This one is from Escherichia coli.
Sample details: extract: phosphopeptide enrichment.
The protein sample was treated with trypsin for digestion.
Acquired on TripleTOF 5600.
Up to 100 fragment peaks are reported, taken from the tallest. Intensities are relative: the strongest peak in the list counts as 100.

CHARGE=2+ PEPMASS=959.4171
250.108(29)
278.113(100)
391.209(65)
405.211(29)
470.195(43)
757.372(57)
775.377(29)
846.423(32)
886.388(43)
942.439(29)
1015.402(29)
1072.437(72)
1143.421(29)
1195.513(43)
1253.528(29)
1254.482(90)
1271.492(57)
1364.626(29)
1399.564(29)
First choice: NYLQQQAGEGTEEHQDA (prob. 0.90)
Mass error: +3.1 ppm; Bonds covered: 7 of 16; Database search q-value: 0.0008; Source protein: Protein-export protein SecB (secB, P0AG88); Protein positions: 139-155; Taxon: Escherichia coli; Neutral mass: 1916.820 Da; Termini: one end was not made by the enzyme; Stretches of unproven order: N1-Y2, L3-Q4, E9-E13, H14-A17
Fragment ions: y4 = 470.195, y9 = 1015.402, y10 = 1072.437, y12 = 1271.492, y13 = 1399.564, b2 = 278.113, b6 = 775.377, b7 = 846.423, y12-H2O = 1253.528, y12-NH3 = 1254.482, b6-H2O = 757.372, b8-NH3 = 886.388, int(YLQ) = 405.211